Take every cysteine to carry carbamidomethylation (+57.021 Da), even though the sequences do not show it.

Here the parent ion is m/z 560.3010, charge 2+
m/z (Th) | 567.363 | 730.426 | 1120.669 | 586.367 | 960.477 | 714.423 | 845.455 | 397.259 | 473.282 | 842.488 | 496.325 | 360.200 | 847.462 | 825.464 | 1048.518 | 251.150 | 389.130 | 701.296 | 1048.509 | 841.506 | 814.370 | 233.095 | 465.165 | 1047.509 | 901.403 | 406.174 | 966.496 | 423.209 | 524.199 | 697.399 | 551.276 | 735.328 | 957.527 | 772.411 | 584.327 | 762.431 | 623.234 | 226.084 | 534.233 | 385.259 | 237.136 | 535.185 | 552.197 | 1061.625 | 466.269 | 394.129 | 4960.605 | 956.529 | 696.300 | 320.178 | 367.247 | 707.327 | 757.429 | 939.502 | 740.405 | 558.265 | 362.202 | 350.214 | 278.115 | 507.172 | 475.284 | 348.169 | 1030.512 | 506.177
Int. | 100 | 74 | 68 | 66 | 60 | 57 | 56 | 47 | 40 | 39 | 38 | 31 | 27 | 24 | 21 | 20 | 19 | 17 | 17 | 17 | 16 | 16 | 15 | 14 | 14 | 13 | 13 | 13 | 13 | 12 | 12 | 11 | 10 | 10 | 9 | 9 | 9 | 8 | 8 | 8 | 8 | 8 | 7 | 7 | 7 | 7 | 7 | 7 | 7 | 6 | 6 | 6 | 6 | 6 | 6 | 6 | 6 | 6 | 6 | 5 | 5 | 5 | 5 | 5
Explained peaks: 360.200 [y3 +ANR], 473.282 [y4 +I], 586.367 [y5 +L], 714.423 [y6 +Q], 842.488 [y7 +Q], 956.529 [y8 +N], 278.115 [b2 +YN], 406.174 [b3 +Q], 534.233 [b4 +Q], 697.399 [y6-NH3], 825.464 [y7-NH3], 939.502 [y8-NH3]
Suggested sequence: YNQQLIANR
Estimated confidence: 99%
Error: +3.7 ppm
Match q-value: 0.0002
Residues the ladder does not order: A7-R9

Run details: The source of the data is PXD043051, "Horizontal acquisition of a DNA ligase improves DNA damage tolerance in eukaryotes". The sample was taken from Adineta vaga. The digestion used trypsin. The instrument in this experiment was timsTOF Pro.